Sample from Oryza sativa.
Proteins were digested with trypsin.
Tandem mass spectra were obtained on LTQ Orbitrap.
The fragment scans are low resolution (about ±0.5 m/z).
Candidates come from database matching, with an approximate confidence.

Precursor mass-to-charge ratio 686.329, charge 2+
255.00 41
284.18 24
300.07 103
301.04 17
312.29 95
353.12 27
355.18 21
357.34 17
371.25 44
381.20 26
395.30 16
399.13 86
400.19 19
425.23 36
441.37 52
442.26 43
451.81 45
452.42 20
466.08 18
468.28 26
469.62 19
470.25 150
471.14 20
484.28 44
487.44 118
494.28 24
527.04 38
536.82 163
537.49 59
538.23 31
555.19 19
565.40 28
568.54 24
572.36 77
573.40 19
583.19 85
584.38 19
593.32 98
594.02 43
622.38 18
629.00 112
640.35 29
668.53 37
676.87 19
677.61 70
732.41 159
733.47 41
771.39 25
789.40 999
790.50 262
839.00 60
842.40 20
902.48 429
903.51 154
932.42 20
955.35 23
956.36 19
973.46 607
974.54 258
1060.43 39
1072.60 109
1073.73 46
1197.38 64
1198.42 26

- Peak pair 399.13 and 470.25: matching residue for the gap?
  Peak-to-peak difference 71.12; matches alanine (A), residue mass 71.04.

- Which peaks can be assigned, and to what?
  312.29 -> y2 +HR, 441.37 -> y3 +E, 572.36 -> y4 +M, 732.41 -> y5 +C(+57.02), 789.40 -> y6 +G, 902.48 -> y7 +L, 451.81 -> y7²⁺, 973.46 -> y8 +A, 487.44 -> y8²⁺, 1072.60 -> y9 +V, 536.82 -> y9²⁺, 593.32 -> y10²⁺ +L, 629.00 -> y11²⁺ +A, 300.07 -> b3 +DAL, 399.13 -> b4 +V, 470.25 -> b5 +A, 640.35 -> b7 +LG, 1060.43 -> b10 +C(+57.02)ME, 771.39 -> y6-H2O, 381.20 -> b4-H2O, 565.40 -> b6-H2O, 371.25 -> a4, 400.19 -> b4 M+1, 471.14 -> b5 M+1, 573.40 -> y4 M+1, 733.47 -> y5 M+1, 790.50 -> y6 M+1, 903.51 -> y7 M+1, 974.54 -> y8 M+1, 1073.73 -> y9 M+1

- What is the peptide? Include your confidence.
  DALVALGC(+57.02)MEHR
Conf.: almost certain

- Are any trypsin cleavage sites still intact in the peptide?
  No missed cleavages.

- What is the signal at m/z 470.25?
  The identity of the m/z 470.25 peak is b5: the first 5 residues (DALVA), charge 1+.

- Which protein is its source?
  Ferredoxin-dependent glutamate synthase, chloroplastic (GLU, Q69RJ0), residues 116 to 127; the same sequence is also encoded elsewhere (other genes: 1).